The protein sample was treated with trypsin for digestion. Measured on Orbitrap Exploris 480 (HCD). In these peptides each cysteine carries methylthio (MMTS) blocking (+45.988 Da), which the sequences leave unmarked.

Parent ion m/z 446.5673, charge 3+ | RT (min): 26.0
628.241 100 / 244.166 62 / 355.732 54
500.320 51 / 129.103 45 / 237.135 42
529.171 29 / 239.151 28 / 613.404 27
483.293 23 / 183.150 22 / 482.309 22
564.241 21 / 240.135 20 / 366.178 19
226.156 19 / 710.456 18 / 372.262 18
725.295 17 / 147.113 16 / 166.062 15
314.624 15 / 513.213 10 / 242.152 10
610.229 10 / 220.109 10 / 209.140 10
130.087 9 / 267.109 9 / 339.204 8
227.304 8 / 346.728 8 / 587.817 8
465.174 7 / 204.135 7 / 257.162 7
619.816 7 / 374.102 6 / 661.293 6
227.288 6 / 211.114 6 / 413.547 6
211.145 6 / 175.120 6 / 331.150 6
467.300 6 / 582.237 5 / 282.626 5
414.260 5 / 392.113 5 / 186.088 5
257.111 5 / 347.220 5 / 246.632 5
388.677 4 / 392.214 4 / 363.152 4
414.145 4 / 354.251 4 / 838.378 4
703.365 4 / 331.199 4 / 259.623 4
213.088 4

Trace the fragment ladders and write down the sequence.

The precursor m/z of 446.5673 at charge 3+ translates to a neutral mass of 1336.680 Da.

Stepping through the y ions from the C-terminus, beginning from water plus a proton (19.018):
y1 147.113: +128.095 = K
y2 244.166: +97.053 = P
y3 372.262: +128.096 = K
y4 500.320: +128.058 = Q
y5 613.404: +113.084 = L/I
y6 710.456: +97.052 = P
Last y ion to MH+: 627.23 = an unassigned stretch

b ladder, starting at 1.007 for a proton, read from the N-terminus:
b2 237.135: +236.128 = possibly H + V (order not shown)
b3 366.178: +129.043 = E
b4 513.213: +147.035 = M(+15.99)
b5 628.241: +115.028 = D
b6 725.295: +97.054 = P
b7 838.378: +113.083 = L/I

Putting the steps together: (236.128 Da)EM[Oxidation]DPLQKPK. This is not a full sequence. Each L may be isoleucine.

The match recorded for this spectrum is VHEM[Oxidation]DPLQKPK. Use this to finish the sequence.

VH weighs 236.127, for the gap of 236.128.
The peptide's calculated mass is 1336.681 Da.

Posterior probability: 99%
Fragment ions:
y1-H2O	129.103
y1-NH3	130.087
y1	147.113
internal PL-CO	183.150
a2	209.140
internal PL	211.145
internal DP	213.088
y2-H2O	226.156
b2	237.135
y4-NH3(2+)	242.152
y2	244.166
b4(2+)	257.111
internal QK	257.162
internal HE	267.109
b5(2+)	314.624
internal PLQ	339.204
y6-NH3(2+)	347.220
y3-H2O	354.251
y6(2+)	355.732
b6(2+)	363.152
b3	366.178
y3	372.262
internal EM[Oxidation]D-H2O	374.102
internal EM[Oxidation]D	392.113
y10(3+)	413.547
internal HEM[Oxidation]	414.145
internal PLQK	467.300
y4-H2O	482.309
y4-NH3	483.293
y4	500.320
b4	513.213
internal HEM[Oxidation]D	529.171
b5-CH4SO	564.241
y10-CH4SO(2+)	587.817
b5-H2O	610.229
y5	613.404
y10(2+)	619.816
b5	628.241
b6-CH4SO	661.293
y6	710.456
b6	725.295
b7	838.378